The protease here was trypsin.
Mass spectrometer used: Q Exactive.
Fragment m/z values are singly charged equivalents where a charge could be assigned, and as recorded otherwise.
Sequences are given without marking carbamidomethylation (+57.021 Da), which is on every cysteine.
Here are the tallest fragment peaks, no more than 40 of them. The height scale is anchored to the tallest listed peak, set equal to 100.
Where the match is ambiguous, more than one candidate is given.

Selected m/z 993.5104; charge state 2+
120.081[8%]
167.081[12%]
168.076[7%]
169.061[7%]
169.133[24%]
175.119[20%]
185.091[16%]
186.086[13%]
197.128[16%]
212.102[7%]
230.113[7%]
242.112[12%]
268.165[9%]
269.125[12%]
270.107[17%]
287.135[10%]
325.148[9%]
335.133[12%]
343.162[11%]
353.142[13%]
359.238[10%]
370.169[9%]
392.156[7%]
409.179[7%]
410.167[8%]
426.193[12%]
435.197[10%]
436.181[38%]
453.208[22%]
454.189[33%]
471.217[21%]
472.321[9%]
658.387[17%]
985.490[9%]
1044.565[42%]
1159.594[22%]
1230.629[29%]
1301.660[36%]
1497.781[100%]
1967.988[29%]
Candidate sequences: {"QGTTTPVAADGSEIGELAIR": "99%"}
Modifications: none; Calculated mass: 1985.0065 Da; Bond coverage: 11 of 19; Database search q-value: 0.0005; Precursor neutral mass: 1985.006 Da; Order taken from the database: Q1-G2, P6-V7, G11-I14, G15-E16, A18-I19
Matched peaks:
120.081[8%] ?
167.081[12%] ?
168.076[7%] b2-18
169.061[7%] b2-17
169.133[24%] int PV-28
175.119[20%] y1
185.091[16%] ?
186.086[13%] b2
197.128[16%] int PV
212.102[7%] ?
230.113[7%] ?
242.112[12%] ?
268.165[9%] int PVA
269.125[12%] b3-18
270.107[17%] b3-17
287.135[10%] b3
325.148[9%] ?
335.133[12%] ?
343.162[11%] ?
353.142[13%] ?
359.238[10%] y3
370.169[9%] b4-18
392.156[7%] ?
409.179[7%] ?
410.167[8%] ?
426.193[12%] ?
435.197[10%] ?
436.181[38%] ?
453.208[22%] ?
454.189[33%] ?
471.217[21%] b5-18
472.321[9%] y4
658.387[17%] y6
985.490[9%] ?
1044.565[42%] y10
1159.594[22%] y11
1230.629[29%] y12
1301.660[36%] y13
1497.781[100%] y15
1967.988[29%] ?